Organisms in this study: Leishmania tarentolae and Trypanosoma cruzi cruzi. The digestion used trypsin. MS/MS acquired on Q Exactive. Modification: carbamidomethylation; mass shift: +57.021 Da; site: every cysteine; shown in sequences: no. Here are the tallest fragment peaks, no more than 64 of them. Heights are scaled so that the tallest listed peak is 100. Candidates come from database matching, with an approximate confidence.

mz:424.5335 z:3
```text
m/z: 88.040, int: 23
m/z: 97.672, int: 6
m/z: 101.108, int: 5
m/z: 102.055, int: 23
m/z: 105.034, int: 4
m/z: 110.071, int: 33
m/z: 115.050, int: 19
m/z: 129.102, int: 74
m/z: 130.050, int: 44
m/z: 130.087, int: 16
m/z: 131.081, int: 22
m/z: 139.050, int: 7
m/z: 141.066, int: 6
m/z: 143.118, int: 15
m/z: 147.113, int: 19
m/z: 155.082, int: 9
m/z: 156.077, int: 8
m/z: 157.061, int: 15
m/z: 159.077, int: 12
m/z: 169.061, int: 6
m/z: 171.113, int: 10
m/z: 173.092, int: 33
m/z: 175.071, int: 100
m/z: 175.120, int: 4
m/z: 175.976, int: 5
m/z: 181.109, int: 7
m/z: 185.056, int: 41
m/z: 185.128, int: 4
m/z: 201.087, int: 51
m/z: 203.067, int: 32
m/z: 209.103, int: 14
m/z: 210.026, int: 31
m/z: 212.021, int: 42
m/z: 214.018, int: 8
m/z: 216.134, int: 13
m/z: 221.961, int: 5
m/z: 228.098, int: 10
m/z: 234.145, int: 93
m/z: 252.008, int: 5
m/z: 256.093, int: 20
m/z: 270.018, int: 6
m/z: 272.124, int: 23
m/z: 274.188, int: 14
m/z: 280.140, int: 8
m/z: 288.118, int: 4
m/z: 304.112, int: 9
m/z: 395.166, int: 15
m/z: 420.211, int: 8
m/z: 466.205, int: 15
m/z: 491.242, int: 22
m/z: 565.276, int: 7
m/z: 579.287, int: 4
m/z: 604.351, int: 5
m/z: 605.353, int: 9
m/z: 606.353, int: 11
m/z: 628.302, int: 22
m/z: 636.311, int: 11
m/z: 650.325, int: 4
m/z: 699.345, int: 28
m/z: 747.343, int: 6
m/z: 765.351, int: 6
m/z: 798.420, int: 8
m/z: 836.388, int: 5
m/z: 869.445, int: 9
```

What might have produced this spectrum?
DSAEAVAHAADSK, probability 99%

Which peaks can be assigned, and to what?
a1 at 88.040; immonium K at 101.108; immonium E at 102.055; immonium H at 110.071; y1-H2O at 129.102; y1-NH3 at 130.087; int. SA-CO at 131.081; int. SA-H2O at 141.066; int. AV-CO at 143.118; y1 at 147.113; int. SA at 159.077; int. AV at 171.113; int. AE-CO at 173.092; a2 at 175.071; int. AH-CO at 181.109; b2-H2O at 185.056; int. AE at 201.087; b2 at 203.067; int. AH at 209.103; y2-H2O at 216.134; y2 at 234.145; b3-H2O at 256.093; int. AEA at 272.124; int. AHA at 280.140; int. SAE at 288.118; int. HAAD at 395.166; y4 at 420.211; y5 at 491.242; y6 at 628.302; y7 at 699.345; y8 at 798.420; y9 at 869.445